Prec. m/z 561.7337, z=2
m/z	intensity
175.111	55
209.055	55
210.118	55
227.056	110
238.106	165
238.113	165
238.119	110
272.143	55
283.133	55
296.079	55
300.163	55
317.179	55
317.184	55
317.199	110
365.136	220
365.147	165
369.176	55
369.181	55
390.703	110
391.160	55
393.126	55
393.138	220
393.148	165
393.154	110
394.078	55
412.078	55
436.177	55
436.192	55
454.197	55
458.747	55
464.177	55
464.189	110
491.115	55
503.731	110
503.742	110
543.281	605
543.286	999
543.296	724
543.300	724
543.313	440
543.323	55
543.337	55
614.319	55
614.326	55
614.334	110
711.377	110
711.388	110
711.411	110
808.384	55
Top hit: EDS(+79.97)PAPEAAR (99%)
Modifications: phosphorylation on S3
Cleavages seen: 4 of 9
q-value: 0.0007
Protein: Fcf2 pre-rRNA processing C-terminal domain-containing protein (CHLRE_03g194150v5, A8IWK7)
Precursor neutral mass: 1121.453 Da
Stretches of unproven order: E1-S3, P6-E7, A8-R10
Fragment assignments:
y5++ 272.143
y3-NH3 300.163
y3 317.199
int. APEA 369.176
y8-H3PO4++ 390.703
b3 412.078
b4-H2O 491.115
y5 543.286
y6 614.326
y7 711.377

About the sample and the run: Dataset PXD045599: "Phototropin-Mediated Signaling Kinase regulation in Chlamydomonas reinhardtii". The sample analysed here came from Chlamydomonas reinhardtii. Proteins were subjected to digestion with trypsin. The mass spectrometer used for acquisition was TripleTOF 5600.